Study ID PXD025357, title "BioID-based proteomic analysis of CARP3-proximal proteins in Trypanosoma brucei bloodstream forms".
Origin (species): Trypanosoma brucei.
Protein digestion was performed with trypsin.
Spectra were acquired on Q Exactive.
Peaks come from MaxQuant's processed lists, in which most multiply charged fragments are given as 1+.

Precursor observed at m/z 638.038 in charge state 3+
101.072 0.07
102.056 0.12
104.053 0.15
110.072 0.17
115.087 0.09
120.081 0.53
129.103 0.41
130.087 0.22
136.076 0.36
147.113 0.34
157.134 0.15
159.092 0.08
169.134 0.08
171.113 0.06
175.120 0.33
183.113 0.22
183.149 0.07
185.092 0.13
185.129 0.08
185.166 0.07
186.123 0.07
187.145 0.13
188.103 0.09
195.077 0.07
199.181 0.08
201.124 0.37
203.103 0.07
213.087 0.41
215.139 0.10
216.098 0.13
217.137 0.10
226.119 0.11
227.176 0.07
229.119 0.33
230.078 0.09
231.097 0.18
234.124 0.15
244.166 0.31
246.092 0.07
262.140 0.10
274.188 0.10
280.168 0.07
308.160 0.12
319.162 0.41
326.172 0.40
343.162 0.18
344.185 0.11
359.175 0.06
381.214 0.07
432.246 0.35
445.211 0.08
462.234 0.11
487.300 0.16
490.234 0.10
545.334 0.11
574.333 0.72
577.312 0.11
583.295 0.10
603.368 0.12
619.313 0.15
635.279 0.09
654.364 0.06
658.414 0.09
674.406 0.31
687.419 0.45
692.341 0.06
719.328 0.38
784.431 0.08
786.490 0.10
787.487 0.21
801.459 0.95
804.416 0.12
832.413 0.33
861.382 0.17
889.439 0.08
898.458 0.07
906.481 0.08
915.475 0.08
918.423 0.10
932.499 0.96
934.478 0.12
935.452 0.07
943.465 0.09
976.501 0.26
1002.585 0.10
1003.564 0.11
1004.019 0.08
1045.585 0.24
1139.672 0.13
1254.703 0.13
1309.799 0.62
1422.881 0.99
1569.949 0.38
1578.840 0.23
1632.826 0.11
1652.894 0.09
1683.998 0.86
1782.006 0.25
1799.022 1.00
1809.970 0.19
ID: LDNFINRPVK[Carbamidomethyl]LIIGDK
Certainty: 0.70
Observed mass: 1911.092 Da
Labelled peaks: 147.113 -> y1, 262.140 -> y2, 319.162 -> y3, 432.246 -> y4, 545.334 -> y5, 658.414 -> y6, 1309.799 -> y11, 1422.881 -> y12, 1569.949 -> y13, 1683.998 -> y14, 1799.022 -> y15, 229.119 -> b2, 343.162 -> b3, 490.234 -> b4, 1254.703 -> b10, 129.103 -> y1-H2O, 130.087 -> y1-NH3, 1782.006 -> y15-NH3, 201.124 -> a2, 462.234 -> a4, 120.081 -> F immonium